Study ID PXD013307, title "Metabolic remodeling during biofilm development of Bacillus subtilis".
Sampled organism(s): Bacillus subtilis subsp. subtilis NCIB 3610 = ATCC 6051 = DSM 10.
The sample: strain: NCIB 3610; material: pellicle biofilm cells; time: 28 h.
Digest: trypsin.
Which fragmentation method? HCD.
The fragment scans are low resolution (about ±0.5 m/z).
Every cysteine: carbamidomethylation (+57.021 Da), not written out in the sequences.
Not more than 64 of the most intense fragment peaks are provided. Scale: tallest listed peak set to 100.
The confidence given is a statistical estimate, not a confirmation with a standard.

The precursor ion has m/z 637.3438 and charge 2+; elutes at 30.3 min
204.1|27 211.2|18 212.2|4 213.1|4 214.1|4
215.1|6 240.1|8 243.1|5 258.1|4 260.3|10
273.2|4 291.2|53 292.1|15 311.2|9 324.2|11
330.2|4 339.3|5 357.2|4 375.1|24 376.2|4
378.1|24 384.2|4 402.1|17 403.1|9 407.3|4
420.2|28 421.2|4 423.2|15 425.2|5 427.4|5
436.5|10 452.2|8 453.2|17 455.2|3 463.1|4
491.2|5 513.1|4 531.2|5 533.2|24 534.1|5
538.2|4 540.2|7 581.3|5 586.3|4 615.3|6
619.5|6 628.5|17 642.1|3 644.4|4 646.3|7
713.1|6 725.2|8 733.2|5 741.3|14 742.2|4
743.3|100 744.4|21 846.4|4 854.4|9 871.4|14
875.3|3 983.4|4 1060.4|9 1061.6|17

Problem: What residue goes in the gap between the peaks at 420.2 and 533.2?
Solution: Observed difference: 113.0. Matching residue: leucine or isoleucine (L/I). Residue mass: 113.1.

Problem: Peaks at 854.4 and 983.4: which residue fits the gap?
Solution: The spacing comes out at 129.0. That corresponds to glutamate (E), residue mass 129.0.

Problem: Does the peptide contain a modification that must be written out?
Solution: Yes. Mods: cyclisation to pyroglutamate on the N-terminus.

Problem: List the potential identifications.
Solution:
1. (pyro)-QAGYKPIIESGK - firm

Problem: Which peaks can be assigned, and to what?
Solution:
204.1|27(y2) 211.2|18(?) 212.2|4(?) 213.1|4(?) 214.1|4(?)
215.1|6(?) 240.1|8(b3) 243.1|5(?) 258.1|4(?) 260.3|10(?)
273.2|4(?) 291.2|53(y3) 292.1|15(?) 311.2|9(?) 324.2|11(?)
330.2|4(?) 339.3|5(?) 357.2|4(?) 375.1|24(a4) 376.2|4(?)
378.1|24(?) 384.2|4(?) 402.1|17(y4-H2O) 403.1|9(?) 407.3|4(?)
420.2|28(y4) 421.2|4(y4+i) 423.2|15(?) 425.2|5(?) 427.4|5(?)
436.5|10(y8²⁺) 452.2|8(?) 453.2|17(?) 455.2|3(?) 463.1|4(?)
491.2|5(?) 513.1|4(b5-H2O) 531.2|5(b5) 533.2|24(y5) 534.1|5(y5+i)
538.2|4(?) 540.2|7(?) 581.3|5(?) 586.3|4(?) 615.3|6(?)
619.5|6(?) 628.5|17(precursor-H2O²⁺) 642.1|3(?) 644.4|4(?) 646.3|7(y6)
713.1|6(?) 725.2|8(?) 733.2|5(?) 741.3|14(b7) 742.2|4(b7+i)
743.3|100(y7) 744.4|21(y7+i) 846.4|4(?) 854.4|9(b8) 871.4|14(y8)
875.3|3(?) 983.4|4(b9) 1060.4|9(?) 1061.6|17(?)

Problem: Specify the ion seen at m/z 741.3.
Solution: m/z 741.3 corresponds to b7, i.e. the first 7 residues (QAGYKPI), charge 1+.